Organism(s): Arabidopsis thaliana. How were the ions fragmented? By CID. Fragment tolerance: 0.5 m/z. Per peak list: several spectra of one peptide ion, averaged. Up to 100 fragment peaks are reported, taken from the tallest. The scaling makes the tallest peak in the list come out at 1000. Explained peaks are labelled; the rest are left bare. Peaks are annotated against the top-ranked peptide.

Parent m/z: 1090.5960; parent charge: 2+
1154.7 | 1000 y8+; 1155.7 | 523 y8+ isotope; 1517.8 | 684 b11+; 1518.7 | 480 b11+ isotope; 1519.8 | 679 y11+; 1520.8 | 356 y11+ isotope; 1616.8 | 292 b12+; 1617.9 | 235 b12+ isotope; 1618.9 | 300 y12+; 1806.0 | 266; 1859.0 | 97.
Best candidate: (+304.21)-AWVYSDYGGVDVLK(+304.21) (0.90)
Mods: an iTRAQ 8-plex tag on the N-terminus and an iTRAQ 8-plex tag on K14
Chemical formula: C88[13C]14H154N22[15N]2O28
Matched intensity: 93%
Bond coverage: 5 of 13
Source protein: NADPH-dependent alkenal/one oxidoreductase, chloroplastic (AOR, Q9ZUC1)
Residues: 80-93
Order taken from the database: A1-W2, Y4-D6, Y7-D11, L13-K14